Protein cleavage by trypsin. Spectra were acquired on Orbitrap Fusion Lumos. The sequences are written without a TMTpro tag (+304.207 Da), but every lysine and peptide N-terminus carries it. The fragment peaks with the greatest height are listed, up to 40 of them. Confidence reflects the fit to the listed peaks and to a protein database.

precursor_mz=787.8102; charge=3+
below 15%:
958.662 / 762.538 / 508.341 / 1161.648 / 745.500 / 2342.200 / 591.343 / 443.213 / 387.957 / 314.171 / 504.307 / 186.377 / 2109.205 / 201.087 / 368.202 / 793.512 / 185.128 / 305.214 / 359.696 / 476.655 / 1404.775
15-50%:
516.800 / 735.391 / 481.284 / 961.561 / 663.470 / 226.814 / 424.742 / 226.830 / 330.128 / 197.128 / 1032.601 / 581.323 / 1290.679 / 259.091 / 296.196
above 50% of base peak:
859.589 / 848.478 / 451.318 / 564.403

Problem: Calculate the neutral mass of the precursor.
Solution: The neutral mass is 2360.409 Da, from (m/z − 1.00728) × 3.

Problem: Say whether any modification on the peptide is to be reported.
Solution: No.

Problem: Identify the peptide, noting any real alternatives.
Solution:
1. AQSSGILAEEIVPVVLK 0.99

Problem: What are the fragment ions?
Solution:
185.13 → internal LA
197.13 → internal VP
201.09 → internal AE
259.09 → internal EE
296.20 → internal VPV
305.21 → whole tag
314.17 → internal LAE
330.13 → internal AEE
443.21 → internal LAEE
451.32 → y1
504.31 → b2
564.40 → y2
591.34 → b3
663.47 → y3
735.39 → b5
762.54 → y4
848.48 → b6
859.59 → y5
958.66 → y6
961.56 → b7
1032.60 → b8
1161.65 → b9
1290.68 → b10

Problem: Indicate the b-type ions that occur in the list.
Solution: b2, b3, b5, b6, b7, b8, b9 and b10.

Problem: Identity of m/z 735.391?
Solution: Peak at m/z 735.391, assigned b5: the first 5 residues (AQSSG), charge 1+.